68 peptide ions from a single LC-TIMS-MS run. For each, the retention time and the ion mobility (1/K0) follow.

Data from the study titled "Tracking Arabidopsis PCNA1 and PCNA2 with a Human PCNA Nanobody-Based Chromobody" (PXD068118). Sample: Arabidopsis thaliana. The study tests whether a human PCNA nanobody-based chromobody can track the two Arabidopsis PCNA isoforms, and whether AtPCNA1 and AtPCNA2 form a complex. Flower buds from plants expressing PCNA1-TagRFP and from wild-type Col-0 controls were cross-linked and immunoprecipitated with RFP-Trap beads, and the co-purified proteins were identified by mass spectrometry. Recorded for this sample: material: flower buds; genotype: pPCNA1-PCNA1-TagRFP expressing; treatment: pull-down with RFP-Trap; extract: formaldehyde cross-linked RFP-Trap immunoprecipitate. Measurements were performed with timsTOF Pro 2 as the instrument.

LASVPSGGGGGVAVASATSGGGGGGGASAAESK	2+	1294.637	25.9	1.224
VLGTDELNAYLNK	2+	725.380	50.9	1.003
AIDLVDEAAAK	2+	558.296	33.5	0.869
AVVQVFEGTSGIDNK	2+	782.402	42.1	1.026
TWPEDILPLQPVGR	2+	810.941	72.0	1.042
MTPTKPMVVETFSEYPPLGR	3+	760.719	59.5	0.931
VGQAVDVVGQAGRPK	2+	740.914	18.3	1.095
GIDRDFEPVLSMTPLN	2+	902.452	69.9	1.082
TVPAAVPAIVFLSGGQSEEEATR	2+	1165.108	72.5	1.229
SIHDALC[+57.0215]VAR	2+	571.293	21.2	0.882
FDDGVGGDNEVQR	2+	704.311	16.3	0.947
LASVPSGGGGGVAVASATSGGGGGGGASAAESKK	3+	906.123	22.6	1.167
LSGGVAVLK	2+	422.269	24.6	0.776
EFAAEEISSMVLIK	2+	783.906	71.2	1.050
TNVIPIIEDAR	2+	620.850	51.6	0.920
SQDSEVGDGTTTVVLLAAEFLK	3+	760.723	79.8	1.011
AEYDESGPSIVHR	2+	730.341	17.8	0.975
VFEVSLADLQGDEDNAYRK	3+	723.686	56.0	0.905
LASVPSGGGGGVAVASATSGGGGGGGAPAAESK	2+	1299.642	27.2	1.223
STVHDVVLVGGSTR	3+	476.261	24.6	0.796
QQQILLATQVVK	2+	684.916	46.1	0.990
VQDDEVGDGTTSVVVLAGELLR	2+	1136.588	77.7	1.220
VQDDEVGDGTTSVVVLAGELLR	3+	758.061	77.6	1.012
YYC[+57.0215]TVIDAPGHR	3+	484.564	23.2	0.810
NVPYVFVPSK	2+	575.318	46.0	0.894
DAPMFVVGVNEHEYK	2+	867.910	45.6	1.113
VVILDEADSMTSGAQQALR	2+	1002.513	59.0	1.162
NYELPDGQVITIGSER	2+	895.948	54.7	1.102
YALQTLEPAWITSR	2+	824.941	66.1	1.056
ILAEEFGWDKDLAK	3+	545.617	53.2	0.838
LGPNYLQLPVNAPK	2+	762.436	57.9	1.043
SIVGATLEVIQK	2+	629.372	57.2	0.938
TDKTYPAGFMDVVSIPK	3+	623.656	61.7	0.840
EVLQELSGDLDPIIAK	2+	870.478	69.6	1.118
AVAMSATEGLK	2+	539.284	22.5	0.875
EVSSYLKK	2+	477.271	14.4	0.822
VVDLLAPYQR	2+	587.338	49.5	0.915
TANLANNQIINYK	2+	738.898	32.4	1.049
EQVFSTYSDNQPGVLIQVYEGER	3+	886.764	65.3	1.010
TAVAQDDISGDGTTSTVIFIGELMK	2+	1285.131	76.5	1.218
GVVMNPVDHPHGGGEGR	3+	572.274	15.3	0.834
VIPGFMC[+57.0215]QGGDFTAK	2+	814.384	51.4	1.060
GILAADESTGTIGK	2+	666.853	29.5	0.989
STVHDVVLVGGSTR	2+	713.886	24.6	1.005
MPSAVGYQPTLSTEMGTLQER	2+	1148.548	54.7	1.222
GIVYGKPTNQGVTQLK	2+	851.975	23.7	1.114
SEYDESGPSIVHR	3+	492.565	17.4	0.824
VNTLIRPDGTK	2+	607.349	17.4	0.927
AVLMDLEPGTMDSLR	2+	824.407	63.6	1.083
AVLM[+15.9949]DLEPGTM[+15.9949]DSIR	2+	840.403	43.0	1.080
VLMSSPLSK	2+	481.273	30.7	0.819
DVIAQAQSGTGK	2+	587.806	14.7	0.881
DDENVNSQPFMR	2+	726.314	25.5	0.969
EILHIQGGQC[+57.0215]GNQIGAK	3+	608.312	26.2	0.836
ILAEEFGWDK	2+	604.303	50.4	0.905
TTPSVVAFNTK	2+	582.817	31.1	0.885
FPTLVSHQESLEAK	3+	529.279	35.2	0.817
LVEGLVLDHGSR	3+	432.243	32.4	0.801
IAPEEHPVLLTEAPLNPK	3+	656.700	49.1	0.922
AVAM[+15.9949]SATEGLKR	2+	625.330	12.8	0.942
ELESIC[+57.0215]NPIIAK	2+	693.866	44.5	0.956
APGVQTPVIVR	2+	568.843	33.0	0.884
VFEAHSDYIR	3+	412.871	20.5	0.760
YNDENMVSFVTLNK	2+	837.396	56.8	1.066
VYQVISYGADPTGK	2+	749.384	33.6	0.995
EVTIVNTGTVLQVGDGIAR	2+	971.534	63.1	1.176
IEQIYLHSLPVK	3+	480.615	45.9	0.833
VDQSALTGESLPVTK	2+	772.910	35.3	1.033